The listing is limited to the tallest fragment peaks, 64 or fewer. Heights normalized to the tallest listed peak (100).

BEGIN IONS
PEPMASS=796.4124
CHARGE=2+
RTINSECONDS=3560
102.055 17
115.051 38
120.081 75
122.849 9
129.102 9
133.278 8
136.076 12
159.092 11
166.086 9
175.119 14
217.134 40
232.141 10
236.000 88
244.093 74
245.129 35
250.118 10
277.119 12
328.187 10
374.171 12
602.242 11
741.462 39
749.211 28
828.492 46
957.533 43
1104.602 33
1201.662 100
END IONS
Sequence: GGEFPFESPLSLVGR
Est. probability: 0.99
Mods: none | Calculated monoisotopic mass: 1590.8042 Da | Mass error: +3.8 ppm | Precursor neutral mass: 1590.810 Da | Stretches of unproven order: P9-V13
Annotation: 102.055 = Imm-E | 115.051 = b2 | 120.081 = Imm-F | 175.119 = y1 | 217.134 = internal FP-CO | 232.141 = y2 | 244.093 = b3 | 245.129 = internal FP | 277.119 = internal EF | 374.171 = internal EFP | 741.462 = y7 | 828.492 = y8 | 957.533 = y9 | 1104.602 = y10 | 1201.662 = y11

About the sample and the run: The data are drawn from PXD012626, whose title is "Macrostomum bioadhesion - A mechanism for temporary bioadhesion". Material from Macrostomum lignano was analysed. Experimental condition: strain: DV1; material: tail tissue; extract: deglycosylated. The protein sample was treated with trypsin for digestion. Fragment spectra were generated by HCD and measured on Q Exactive.